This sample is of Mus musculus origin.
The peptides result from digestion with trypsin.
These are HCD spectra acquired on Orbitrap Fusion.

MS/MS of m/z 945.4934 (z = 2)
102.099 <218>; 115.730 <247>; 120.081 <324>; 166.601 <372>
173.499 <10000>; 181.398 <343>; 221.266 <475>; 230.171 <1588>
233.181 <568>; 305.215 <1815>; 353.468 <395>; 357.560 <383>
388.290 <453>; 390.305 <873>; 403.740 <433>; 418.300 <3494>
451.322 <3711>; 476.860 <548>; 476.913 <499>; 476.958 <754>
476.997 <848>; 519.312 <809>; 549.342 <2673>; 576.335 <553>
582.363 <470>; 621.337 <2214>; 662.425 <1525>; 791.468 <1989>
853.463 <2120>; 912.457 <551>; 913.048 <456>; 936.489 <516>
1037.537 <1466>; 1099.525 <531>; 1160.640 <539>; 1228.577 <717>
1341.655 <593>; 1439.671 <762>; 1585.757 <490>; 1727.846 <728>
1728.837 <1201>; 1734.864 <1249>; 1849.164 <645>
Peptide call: [TMTpro]-LMIEMDGTEN[Deamidated]K[TMTpro]
Estimated probability: 99%
PTMs: a TMTpro tag on the N-terminus, deamidation on N10 and a TMTpro tag on K11; Chemical formula: C68[13C]14H138N14[15N]4O27S2; Calculated mass: 1888.9771 Da; Explained intensity: 45%; Bond coverage: 6 of 10; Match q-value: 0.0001
Fragment assignments: y1+ = 451.322, y5+ = 853.463, y7+ = 1099.525, y8+ = 1228.577, y9+ = 1341.655, b1+ = 418.300, b2+ = 549.342, b3+ = 662.425, b4+ = 791.468, b6+ = 1037.537, b10+ = 1439.671, a1+ = 390.305, precursor-H2O++ = 936.489, cleaved tag = 305.215